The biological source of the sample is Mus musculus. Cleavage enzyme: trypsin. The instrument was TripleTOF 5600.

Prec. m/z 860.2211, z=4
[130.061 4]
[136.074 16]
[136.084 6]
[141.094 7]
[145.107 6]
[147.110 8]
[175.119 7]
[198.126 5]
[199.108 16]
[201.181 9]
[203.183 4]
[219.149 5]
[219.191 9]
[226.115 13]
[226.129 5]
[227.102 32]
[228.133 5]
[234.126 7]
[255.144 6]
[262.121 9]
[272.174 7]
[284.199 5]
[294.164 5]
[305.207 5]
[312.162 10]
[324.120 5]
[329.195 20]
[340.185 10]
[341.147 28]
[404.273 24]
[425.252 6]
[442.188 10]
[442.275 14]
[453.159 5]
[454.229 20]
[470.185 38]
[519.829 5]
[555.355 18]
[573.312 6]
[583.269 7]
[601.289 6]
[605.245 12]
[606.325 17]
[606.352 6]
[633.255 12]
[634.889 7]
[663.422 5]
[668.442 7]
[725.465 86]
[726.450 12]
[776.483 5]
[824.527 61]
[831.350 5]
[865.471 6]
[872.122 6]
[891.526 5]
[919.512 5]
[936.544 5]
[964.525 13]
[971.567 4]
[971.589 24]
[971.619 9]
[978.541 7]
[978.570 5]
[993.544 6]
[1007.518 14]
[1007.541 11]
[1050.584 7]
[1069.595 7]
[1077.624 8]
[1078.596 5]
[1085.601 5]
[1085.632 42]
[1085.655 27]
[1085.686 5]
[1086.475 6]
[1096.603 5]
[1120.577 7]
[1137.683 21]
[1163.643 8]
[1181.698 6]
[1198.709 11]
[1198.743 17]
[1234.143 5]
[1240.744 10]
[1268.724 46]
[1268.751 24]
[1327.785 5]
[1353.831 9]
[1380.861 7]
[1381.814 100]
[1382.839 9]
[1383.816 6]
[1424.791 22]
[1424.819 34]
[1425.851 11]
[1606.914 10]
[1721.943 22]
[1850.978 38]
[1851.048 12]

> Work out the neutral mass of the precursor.
A neutral mass of 3436.855 Da follows from (m/z − 1.00728) × 4.

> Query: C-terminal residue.
R, that is, arginine.

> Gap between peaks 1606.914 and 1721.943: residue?
The gap equals 115.029 and corresponds to aspartate (D), which has a residue mass of 115.027.

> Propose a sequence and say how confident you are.
(itraq8)-VSDK(itraq8)VMIPQDEYPEINFVGLLIGPR
Estimated confidence: 0.99

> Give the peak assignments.
- Imm-Y, 136.074
- y(1), 175.119
- internal PE-CO, 199.108
- internal PE, 227.102
- internal IN, 228.133
- y(2)-NH3, 255.144
- internal NF, 262.121
- y(2), 272.174
- y(3)-NH3, 312.162
- y(3), 329.195
- internal PEI, 340.185
- internal PQD, 341.147
- y(4)-NH3, 425.252
- y(4), 442.275
- internal IPQD, 454.229
- internal PQDE, 470.185
- b(4)++, 519.829
- y(5), 555.355
- b(6)++, 634.889
- y(6), 668.442
- y(7), 725.465
- y(8), 824.527
- y(9), 971.589
- b(12)++, 1007.541
- y(19)++, 1085.601
- y(10), 1085.655
- b(14)++, 1120.577
- y(11)-NH3, 1181.698
- y(11), 1198.743
- b(16)++, 1234.143
- a(6), 1240.744
- b(6), 1268.751
- y(12), 1327.785
- a(7), 1353.831
- b(7), 1381.814
- y(13), 1424.819
- b(9), 1606.914
- b(10), 1721.943
- b(11), 1851.048